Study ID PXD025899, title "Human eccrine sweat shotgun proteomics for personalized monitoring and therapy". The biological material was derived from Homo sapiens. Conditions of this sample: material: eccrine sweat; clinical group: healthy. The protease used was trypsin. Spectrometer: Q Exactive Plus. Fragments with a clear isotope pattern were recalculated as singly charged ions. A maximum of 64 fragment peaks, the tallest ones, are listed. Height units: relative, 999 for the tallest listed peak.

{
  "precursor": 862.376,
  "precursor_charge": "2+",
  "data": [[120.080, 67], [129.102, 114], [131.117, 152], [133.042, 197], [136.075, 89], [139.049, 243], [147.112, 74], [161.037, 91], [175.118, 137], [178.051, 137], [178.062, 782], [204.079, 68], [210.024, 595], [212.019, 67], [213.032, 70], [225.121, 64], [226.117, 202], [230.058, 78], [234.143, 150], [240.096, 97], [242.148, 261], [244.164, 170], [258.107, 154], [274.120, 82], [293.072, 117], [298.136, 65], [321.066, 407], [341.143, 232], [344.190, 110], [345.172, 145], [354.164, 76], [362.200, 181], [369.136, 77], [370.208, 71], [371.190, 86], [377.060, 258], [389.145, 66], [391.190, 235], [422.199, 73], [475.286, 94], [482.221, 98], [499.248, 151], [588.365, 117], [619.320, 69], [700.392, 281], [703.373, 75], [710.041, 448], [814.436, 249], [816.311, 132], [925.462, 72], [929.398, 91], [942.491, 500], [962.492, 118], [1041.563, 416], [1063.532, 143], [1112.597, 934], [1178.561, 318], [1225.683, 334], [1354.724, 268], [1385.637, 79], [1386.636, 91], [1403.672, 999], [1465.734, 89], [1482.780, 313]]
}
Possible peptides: {"C[Carbamidomethyl]C[Carbamidomethyl]PQDTVC[Carbamidomethyl]DLIQSK": "99%"}
Monoisotopic mass: 1722.7375 Da
Intensity explained: 29%
Protein: Progranulin (GRN, P28799)
Order taken from the database: P3-Q4, V7-D9
What each peak is: 129.102 (y(1)-H2O), 133.042 (a(1)), 147.112 (y(1)), 234.143 (y(2)), 293.072 (a(2)), 321.066 (b(2)), 341.143 (internal PQD), 344.190 (y(3)-H2O), 345.172 (y(3)-NH3), 362.200 (y(3)), 389.145 (internal C[Carbamidomethyl]DL), 475.286 (y(4)), 588.365 (y(5)), 962.492 (y(8)), 1063.532 (y(9)), 1178.561 (y(10)), 1386.636 (y(12)-NH3), 1403.672 (y(12))